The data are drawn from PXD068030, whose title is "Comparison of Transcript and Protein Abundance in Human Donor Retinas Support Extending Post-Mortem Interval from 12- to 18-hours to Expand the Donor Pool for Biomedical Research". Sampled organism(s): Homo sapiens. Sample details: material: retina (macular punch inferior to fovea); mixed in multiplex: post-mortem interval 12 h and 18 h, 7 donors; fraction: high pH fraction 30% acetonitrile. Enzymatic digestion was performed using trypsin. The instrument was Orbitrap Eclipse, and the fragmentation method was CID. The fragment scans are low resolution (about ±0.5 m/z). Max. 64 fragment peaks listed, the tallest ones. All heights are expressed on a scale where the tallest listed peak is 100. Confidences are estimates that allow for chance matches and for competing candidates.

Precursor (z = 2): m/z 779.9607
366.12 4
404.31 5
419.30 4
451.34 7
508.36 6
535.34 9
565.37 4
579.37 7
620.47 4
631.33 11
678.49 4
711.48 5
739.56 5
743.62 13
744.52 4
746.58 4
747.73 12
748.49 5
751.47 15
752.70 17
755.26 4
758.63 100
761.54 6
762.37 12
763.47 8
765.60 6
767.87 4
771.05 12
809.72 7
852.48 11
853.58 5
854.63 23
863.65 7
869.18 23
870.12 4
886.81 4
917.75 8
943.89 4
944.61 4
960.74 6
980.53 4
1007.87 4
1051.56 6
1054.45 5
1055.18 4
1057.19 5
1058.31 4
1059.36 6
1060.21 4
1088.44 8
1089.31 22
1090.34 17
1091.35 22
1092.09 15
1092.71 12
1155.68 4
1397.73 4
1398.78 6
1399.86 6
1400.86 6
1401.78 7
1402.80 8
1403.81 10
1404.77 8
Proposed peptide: [+304.2071]-VENFSVAGK[+304.2071]
P(correct): 0.99
Calculated mass: 1557.9012 Da
Mass error: +3.6 ppm
Bond coverage: 6 of 8
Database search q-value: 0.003
Labelled peaks:
366.12 4 ?
404.31 5 b1+
419.30 4 ?
451.34 7 y1+
508.36 6 y2+
535.34 9 ?
565.37 4 ?
579.37 7 y3+
620.47 4 ?
631.33 11 ?
678.49 4 y4+
711.48 5 ?
739.56 5 ?
743.62 13 ?
744.52 4 ?
746.58 4 ?
747.73 12 ?
748.49 5 ?
751.47 15 ?
752.70 17 ?
755.26 4 ?
758.63 100 ?
761.54 6 ?
762.37 12 ?
763.47 8 ?
765.60 6 y5+
767.87 4 ?
771.05 12 precursor-H2O++
809.72 7 ?
852.48 11 ?
853.58 5 ?
854.63 23 ?
863.65 7 ?
869.18 23 ?
870.12 4 ?
886.81 4 ?
917.75 8 ?
943.89 4 ?
944.61 4 ?
960.74 6 ?
980.53 4 b6+
1007.87 4 ?
1051.56 6 b7+
1054.45 5 ?
1055.18 4 ?
1057.19 5 ?
1058.31 4 ?
1059.36 6 ?
1060.21 4 ?
1088.44 8 ?
1089.31 22 ?
1090.34 17 ?
1091.35 22 ?
1092.09 15 ?
1092.71 12 ?
1155.68 4 y8+
1397.73 4 ?
1398.78 6 ?
1399.86 6 ?
1400.86 6 ?
1401.78 7 ?
1402.80 8 ?
1403.81 10 ?
1404.77 8 ?